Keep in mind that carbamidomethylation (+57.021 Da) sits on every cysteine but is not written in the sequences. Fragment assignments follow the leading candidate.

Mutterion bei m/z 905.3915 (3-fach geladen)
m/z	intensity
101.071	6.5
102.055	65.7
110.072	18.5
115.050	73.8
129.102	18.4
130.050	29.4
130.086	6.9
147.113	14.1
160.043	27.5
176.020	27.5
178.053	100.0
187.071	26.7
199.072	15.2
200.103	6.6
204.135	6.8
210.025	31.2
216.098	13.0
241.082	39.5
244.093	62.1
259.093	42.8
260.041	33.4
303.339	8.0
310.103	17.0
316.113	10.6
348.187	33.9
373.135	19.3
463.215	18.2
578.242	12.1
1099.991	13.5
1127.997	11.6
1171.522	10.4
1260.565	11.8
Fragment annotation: 147.113 is y1+ +K; 204.135 is y2+ +G; 348.187 is y4+ +GS; 463.215 is y5+ +D; 578.242 is y6+ +D; 1260.565 is y12+; 1127.997 is y22++; 1171.522 is y23++ +S; 115.050 is b2+ +GG; 244.093 is b3+ +E; 373.135 is b4+ +E; 129.102 is y1-H2O+; 130.086 is y1-NH3+; 216.098 is a3+; 316.113 is internal GEE; 102.055 is immonium E; 110.072 is immonium H
Best match: GGEESGGGSDLEEHIITTTHEDDGSGK
Conf.: 0.90
Alternatives: nothing close
Calculated monoisotopic mass: 2713.1587 Da
Error: -2.2 ppm
Explained intensity: 49%
Precursor neutral mass: 2713.153 Da
Residues the ladder does not order: G6-I15, I16-E21, G24-S25

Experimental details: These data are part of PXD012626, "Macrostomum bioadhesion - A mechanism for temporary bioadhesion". The sample is from Macrostomum lignano. Sample details: strain: DV1; material: adhesive footprints. Digestion was done with trypsin. Measured on Q Exactive (HCD).